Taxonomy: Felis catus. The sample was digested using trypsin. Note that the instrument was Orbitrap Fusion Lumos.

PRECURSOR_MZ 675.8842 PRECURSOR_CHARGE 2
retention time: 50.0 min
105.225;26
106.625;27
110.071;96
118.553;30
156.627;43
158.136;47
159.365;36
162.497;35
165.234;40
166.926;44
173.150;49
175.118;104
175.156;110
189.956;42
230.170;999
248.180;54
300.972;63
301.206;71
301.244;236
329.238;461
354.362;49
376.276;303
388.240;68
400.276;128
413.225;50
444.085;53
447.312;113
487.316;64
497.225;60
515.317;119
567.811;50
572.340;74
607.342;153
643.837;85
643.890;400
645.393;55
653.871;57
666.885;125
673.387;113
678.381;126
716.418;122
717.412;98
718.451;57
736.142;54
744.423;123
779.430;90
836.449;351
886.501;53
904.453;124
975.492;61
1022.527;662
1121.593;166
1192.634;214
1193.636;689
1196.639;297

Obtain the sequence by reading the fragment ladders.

Precursor m/z = 675.8842, charge = 2+, neutral mass = 1349.754 Da.

Start at 19.018 (water plus a proton) and follow the y series from the C-terminus:
y1 376.276: +357.258 = K(+229.16)
y2 447.312: +71.036 = A
y3 607.342: +160.030 = C(+57.02)
y4 678.381: +71.039 = A
y5 779.430: +101.049 = T
y6 836.449: +57.019 = G
y7 1022.527: +186.078 = W
Last y ion to MH+: 328.23 = V with the terminal +229.16

The b ions, taken from the N-terminus, build up from a proton (1.007):
b1 329.238: +328.231 = V with the terminal +229.16
b2 515.317: +186.079 = W
b3 572.340: +57.023 = G
b4 673.387: +101.047 = T
b5 744.423: +71.036 = A
b6 904.453: +160.030 = C(+57.02)
b7 975.492: +71.039 = A
From the final b ion to the whole peptide (MH+ minus water): 357.26 = K(+229.16)

matched_peptide = [TMT6plex]-VWGTAC[Carbamidomethyl]AK[TMT6plex]; calculated_mass = 1349.753 Da.

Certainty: firm, 99%
Assignments: 376.276 y(1) +K[TMT6plex], 447.312 y(2) +A, 607.342 y(3) +C[Carbamidomethyl], 678.381 y(4) +A, 779.430 y(5) +T, 836.449 y(6) +G, 1022.527 y(7) +W, 329.238 b(1) +[TMT6plex]-V, 515.317 b(2) +W, 572.340 b(3) +G, 673.387 b(4) +T, 744.423 b(5) +A, 904.453 b(6) +C[Carbamidomethyl], 975.492 b(7) +A, 301.244 a(1), 645.393 a(4), 230.170 tag ion